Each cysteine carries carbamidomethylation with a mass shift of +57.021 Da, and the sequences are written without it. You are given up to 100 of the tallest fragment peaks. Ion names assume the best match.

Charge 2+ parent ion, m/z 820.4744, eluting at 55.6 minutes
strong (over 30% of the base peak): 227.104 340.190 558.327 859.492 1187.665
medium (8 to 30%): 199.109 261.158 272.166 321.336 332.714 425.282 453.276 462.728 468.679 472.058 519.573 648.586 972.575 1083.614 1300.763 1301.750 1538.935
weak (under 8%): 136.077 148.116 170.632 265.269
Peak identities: 261.158 [y_3 +GGK], 558.327 [y_6 +PLS], 859.492 [y_9 +TSL], 972.575 [y_10 +L], 1187.665 [y_12 +SQ], 1300.763 [y_13 +I], 227.104 [b_2 +PE], 340.190 [b_3 +I], 453.276 [b_4 +I], 1083.614 [y_11-NH3], 199.109 [a_2], 425.282 [a_4]
Peptide matches: {"PEIISQLTSLPLSGGK": 0.90}
Formula: C73H126N18O24 | Calculated monoisotopic mass: 1638.9192 Da | Error: +9.1 ppm | Source protein: Putative methyltransferase NSUN7 (NSUN7, Q8NE18) | Position in protein: 16-31 | Organism: Homo sapiens | Precursor neutral mass: 1638.934 Da

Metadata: Species sampled: Homo sapiens. Fragmentation | HCD.